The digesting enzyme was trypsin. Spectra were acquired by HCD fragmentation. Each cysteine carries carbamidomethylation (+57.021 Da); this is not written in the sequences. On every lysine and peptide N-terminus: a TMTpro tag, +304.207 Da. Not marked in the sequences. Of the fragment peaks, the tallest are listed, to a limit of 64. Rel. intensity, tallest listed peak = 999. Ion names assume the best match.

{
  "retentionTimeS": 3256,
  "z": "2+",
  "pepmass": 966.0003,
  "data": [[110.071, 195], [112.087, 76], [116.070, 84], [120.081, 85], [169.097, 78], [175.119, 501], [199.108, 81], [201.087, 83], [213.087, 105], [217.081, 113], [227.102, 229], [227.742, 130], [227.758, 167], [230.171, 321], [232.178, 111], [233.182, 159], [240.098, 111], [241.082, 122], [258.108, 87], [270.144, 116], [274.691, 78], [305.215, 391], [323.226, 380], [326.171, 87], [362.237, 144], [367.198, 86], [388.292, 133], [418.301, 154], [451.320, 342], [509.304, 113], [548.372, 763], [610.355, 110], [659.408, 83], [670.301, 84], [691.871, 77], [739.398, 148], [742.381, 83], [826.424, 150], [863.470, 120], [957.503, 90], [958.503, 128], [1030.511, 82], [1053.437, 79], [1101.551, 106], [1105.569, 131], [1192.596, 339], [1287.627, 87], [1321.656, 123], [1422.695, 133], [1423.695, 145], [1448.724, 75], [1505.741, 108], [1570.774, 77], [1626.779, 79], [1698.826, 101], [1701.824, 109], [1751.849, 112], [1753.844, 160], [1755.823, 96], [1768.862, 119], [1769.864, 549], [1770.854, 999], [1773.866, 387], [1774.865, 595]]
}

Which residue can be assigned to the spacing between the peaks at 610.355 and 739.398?
The peaks are 129.043 apart, matching glutamate (E) with residue mass 129.043.

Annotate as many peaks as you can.
112.087,Imm-R-NH3
120.081,Imm-F
175.119,y1
305.215,tag ion
362.237,b1
509.304,b2
610.355,b3
739.398,b4
742.381,y7-NH3
826.424,b5
957.503,prec-NH3++
958.503,y10
1030.511,b7
1101.551,b8
1105.569,y11
1192.596,y12
1321.656,y13
1422.695,y14
1423.695,y14 isotope

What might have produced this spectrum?
1. GFTESFGAANISQAAR 0.99

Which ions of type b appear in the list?
b1, b2, b3, b4, b5, b7 and b8.

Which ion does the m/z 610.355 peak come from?
mz=610.355; ion=b3; description=the first 3 residues (GFT), charge 1+

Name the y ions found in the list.
y1, y10, y11, y12, y13 and y14.